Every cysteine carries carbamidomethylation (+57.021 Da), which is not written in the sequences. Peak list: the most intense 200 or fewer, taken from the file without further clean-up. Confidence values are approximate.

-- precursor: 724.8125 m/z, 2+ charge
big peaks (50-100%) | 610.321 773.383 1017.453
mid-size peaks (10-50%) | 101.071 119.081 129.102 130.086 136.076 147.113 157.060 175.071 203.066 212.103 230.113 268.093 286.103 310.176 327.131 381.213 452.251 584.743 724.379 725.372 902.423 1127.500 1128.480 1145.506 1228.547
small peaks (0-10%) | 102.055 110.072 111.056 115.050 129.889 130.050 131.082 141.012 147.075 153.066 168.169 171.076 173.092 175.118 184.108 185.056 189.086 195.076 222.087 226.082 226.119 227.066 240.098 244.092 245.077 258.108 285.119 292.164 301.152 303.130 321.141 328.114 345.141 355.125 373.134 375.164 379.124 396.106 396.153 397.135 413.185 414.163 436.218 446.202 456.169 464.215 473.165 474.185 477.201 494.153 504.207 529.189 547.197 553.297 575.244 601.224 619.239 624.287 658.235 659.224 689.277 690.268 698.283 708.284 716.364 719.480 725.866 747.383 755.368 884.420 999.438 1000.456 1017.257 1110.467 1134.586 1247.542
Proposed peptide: DSTQDEYGTAAYK (99%)
Modifications: none | Chemical formula: C61H89N15O26 | Calculated mass: 1447.6103 Da | Error: +0.1 ppm | Bond coverage: 11 of 12 | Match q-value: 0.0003
Marked peaks: y9 1017.453 | y7 773.383 | y6 610.321 | y8 902.423 | b3-H2O 286.103 | y2 310.176 | internal-TQ 230.113 | y10-H2O 1127.500 | y3 381.213 | y1 147.113 | y10 1145.506 | internal-TQ-H2O 212.103 | Y immonium 136.076 | y10-NH3 1128.480 | y1-H2O 129.102 | b2 203.066 | a2 175.071 | y4 452.251 | y11-H2O 1228.547 | y1-NH3 130.086 | internal-TQD-H2O 327.131 | Q immonium 101.071 | internal-TQD 345.141 | internal-QD 244.092 | b2-H2O 185.056 | y5 553.297 | b4-H2O 414.163 | y8-H2O 884.420 | y2-H2O 292.164 | internal-GTAA 301.152 | internal-DE 245.077 | b5-H2O 529.189 | internal-ST-H2O 171.076 | y9-H2O 999.438 | internal-QDE 373.134 | internal-DE-H2O 227.066 | b5 547.197 | b6-NH3 659.224 | b6-H2O 658.235 | internal-TQDE 474.185 | E immonium 102.055 | internal-ST 189.086 | internal-TA 173.092 | y7-H2O 755.368 | internal-QDE-H2O 355.125

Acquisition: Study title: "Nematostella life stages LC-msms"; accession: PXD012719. Sample origin: Nematostella vectensis. The sample was digested using trypsin. Recorded on Q Exactive. Charge deconvolution was applied to those fragments whose charge was readable.